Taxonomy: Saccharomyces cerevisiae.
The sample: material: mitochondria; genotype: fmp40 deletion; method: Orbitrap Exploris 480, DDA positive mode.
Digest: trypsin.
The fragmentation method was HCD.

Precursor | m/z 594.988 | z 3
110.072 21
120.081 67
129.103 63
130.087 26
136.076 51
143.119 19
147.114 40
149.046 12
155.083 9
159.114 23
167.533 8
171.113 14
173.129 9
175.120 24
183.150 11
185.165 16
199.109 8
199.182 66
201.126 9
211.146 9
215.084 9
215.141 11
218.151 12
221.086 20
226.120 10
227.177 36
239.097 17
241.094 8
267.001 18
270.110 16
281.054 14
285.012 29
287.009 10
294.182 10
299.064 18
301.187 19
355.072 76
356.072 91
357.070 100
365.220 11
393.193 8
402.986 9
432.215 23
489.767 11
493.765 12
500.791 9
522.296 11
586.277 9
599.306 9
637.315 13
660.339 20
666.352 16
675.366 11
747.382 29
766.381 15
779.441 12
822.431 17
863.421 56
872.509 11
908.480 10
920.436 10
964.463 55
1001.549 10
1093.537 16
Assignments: 120.081 immonium F, 129.103 y1-H2O+, 130.087 y1-NH3+, 147.114 y1+, 201.126 y2-NH3+, 218.151 y2+, 365.220 y3+, 493.765 b9-H2O++, 660.339 b12++, 666.352 y6+, 747.382 b7+, 779.441 y7+, 908.480 y8+
Best candidate: RLGGFTDKEISDVFAK
Estimated probability: 99%
Close rivals: none in contention
Modifications: none
Calculated mass: 1781.9312 Da
Explained intensity: 23%
Backbone bonds with an ion: 8 of 15
Source protein: 6-phosphogluconate dehydrogenase, decarboxylating 1 (GND1, P38720)
Organism: Saccharomyces cerevisiae